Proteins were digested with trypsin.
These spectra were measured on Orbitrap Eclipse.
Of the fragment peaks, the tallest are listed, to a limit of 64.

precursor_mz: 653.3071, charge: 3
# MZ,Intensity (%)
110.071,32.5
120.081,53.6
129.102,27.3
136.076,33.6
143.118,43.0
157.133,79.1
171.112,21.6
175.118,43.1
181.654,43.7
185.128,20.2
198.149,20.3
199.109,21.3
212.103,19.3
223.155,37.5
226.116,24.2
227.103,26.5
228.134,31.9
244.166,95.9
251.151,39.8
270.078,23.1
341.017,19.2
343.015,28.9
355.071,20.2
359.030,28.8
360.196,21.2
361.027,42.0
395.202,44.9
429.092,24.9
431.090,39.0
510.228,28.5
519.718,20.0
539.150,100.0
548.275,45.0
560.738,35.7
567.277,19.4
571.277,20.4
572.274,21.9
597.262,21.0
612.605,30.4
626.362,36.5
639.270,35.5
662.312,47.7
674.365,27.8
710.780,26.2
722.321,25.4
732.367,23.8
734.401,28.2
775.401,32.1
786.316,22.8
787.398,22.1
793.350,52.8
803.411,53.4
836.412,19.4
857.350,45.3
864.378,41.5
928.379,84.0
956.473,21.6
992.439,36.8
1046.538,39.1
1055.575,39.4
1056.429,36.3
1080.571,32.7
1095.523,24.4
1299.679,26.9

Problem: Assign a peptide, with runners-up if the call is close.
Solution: NTVQFAAAVQAAM[Oxidation]EDGYR
Assignment confidence: secure, 99%

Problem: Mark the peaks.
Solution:
* 928.379 = y8
* 120.081 = immonium F
* 803.411 = b8
* 793.350 = y7-CH4SO
* 857.350 = y7
* 395.202 = y3
* 175.118 = y1
* 864.378 = y8-CH4SO
* 992.439 = y9-CH4SO
* 1056.429 = y9
* 639.270 = y5
* 136.076 = immonium Y
* 510.228 = y4
* 732.367 = b7
* 786.316 = y6
* 572.274 = b5-H2O
* 519.718 = y9-H2O^2

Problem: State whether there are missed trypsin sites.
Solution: Count: 0.

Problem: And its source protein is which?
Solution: Probable multifunctional mycocerosic acid synthase membrane-associated Mas (mas, I6Y231), residues 779 to 796.